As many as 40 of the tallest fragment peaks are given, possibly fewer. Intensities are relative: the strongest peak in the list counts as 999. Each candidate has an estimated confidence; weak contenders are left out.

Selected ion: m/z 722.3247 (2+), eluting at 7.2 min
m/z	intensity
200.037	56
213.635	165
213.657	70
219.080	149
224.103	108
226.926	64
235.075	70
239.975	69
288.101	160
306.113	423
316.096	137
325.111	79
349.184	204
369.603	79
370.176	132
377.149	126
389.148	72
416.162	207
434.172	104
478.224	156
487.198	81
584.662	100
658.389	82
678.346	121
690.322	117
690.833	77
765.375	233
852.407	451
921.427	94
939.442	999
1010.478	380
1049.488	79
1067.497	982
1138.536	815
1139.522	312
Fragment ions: 219.080 internal M[+15.9949]A | 235.075 internal SM[+15.9949] | 288.101 b3-H2O | 306.113 b3 | 349.184 y3 | 370.176 b5-CH4SO | 377.149 b4 | 416.162 b5-H2O | 434.172 b5 | 478.224 y4 | 487.198 b6-H2O | 678.346 y5 | 690.322 precursor-CH4SO++ | 765.375 y6 | 852.407 y7 | 921.427 y8-H2O | 939.442 y8 | 1010.478 y9 | 1049.488 y10-H2O | 1067.497 y10 | 1138.536 y11
Possible identities:
* ASM[+15.9949]AGASSSK[+72.0211]ESSR | 75%
Measured neutral mass: 1442.635 Da

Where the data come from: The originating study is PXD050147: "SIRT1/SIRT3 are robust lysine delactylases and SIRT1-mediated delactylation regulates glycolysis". Organism of origin: Homo sapiens. The study asks whether the sirtuins SIRT1 and SIRT3 remove lysine lactylation (Kla) and which proteins they target. Proteins from wild-type, SIRT1 knockout and SIRT3 knockout HepG2 cells were digested, and lactylated or acetylated peptides were enriched with pan-specific antibodies and quantified. Conditions of this sample: strain: HepG2; material: cells; health: hepatoblastoma; genotype: SIRT1 knockout; extract: lysine lactylation peptide enrichment (pan anti-Kla). The digest was prepared with trypsin. Instrument = Q Exactive HF; fragmentation = HCD.